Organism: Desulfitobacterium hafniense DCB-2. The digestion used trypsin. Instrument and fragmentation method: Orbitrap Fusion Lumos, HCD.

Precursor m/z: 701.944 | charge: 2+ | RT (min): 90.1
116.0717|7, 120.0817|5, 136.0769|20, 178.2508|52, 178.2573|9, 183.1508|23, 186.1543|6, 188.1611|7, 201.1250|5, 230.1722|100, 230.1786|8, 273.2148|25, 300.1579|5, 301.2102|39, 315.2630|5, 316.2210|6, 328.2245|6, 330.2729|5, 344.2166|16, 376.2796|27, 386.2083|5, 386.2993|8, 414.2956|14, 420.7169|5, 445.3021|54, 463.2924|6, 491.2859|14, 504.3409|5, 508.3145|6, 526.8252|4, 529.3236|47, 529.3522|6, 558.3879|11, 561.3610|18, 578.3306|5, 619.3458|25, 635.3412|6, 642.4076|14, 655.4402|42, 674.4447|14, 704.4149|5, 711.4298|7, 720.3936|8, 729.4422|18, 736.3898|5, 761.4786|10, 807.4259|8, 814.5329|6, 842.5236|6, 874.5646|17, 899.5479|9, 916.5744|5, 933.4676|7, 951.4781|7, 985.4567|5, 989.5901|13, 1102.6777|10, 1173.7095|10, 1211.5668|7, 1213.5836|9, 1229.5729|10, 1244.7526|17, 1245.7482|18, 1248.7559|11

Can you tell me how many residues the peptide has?
9 residues in total.

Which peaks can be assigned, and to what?
tag ion (230.1722); a1 (273.2148); b1 (301.2102); y1 (376.2796); int. SLGQ (386.2083); a2 (386.2993); b2 (414.2956); y2 (504.3409); b3 (529.3236); y3 (561.3610); b4 (642.4076); y4 (674.4447); b5-H2O (711.4298); b5 (729.4422); y5 (761.4786); a6 (814.5329); b6 (842.5236); y6 (874.5646); b7 (899.5479); y7 (989.5901); y8 (1102.6777)

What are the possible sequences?
(+229.16)-AIDLSLGQK(+229.16) (prob. 0.99)

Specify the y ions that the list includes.
y1, y2, y3, y4, y5, y6, y7 and y8.

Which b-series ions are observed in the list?
b1, b2, b3, b4, b5, b6 and b7.